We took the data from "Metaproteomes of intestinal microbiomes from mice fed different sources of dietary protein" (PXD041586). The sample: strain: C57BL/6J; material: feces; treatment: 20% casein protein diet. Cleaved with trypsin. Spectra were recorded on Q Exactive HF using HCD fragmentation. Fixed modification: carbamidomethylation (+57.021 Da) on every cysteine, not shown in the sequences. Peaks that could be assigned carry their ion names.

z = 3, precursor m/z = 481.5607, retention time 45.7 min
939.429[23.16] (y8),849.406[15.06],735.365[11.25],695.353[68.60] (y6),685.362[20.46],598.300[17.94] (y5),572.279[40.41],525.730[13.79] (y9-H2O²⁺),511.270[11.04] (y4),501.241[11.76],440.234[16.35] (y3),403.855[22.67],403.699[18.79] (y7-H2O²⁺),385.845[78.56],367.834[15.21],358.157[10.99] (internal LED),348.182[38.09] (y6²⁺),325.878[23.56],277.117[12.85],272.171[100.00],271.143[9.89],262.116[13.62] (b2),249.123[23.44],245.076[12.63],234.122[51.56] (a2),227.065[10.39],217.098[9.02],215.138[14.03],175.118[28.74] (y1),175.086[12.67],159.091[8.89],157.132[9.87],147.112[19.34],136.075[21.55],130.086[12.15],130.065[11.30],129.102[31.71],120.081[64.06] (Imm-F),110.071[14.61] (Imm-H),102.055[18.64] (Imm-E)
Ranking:
1) NFLEDEPSAQHR - 99%
Mods: none
Theoretical neutral mass: 1441.6586 Da
Precursor mass error: +1.2 ppm
Observed mass: 1441.660 Da